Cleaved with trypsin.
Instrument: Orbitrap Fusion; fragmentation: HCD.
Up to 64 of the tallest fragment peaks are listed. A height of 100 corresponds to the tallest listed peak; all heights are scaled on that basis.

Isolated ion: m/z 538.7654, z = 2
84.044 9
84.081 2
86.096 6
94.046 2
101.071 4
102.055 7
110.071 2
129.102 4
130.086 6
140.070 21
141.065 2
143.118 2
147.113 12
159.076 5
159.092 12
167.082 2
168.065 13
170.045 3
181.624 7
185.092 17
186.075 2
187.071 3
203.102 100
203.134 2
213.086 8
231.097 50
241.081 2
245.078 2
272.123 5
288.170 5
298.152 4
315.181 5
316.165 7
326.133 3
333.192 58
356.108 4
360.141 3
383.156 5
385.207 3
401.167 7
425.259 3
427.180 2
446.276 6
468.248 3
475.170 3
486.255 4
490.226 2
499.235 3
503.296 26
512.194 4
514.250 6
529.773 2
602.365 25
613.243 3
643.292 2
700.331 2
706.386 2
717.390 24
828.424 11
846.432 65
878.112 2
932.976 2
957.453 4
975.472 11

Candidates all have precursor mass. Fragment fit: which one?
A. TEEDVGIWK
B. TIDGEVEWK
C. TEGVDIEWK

A, namely TEEDVGIWK.

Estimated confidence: high
Peak identities: a2 203.102; y7 846.432; y2 333.192; b2 231.097; y4 503.296; y5 602.365; y6 717.390; y1 147.113; immonium W 159.092; y8 975.472; y7-H2O 828.424; immonium E-H2O 84.044; b2-H2O 213.086; immonium E 102.055; int(EDVG) 401.167; y2-NH3 316.165; y3 446.276; y1-NH3 130.086; immonium L/I 86.096; int(DVG) 272.123; y2-H2O 315.181; y1-H2O 129.102; b6-H2O 613.243; b3 360.141; int(DVGI) 385.207; b4 475.170; immonium K-NH3 84.081; int(ED) 245.078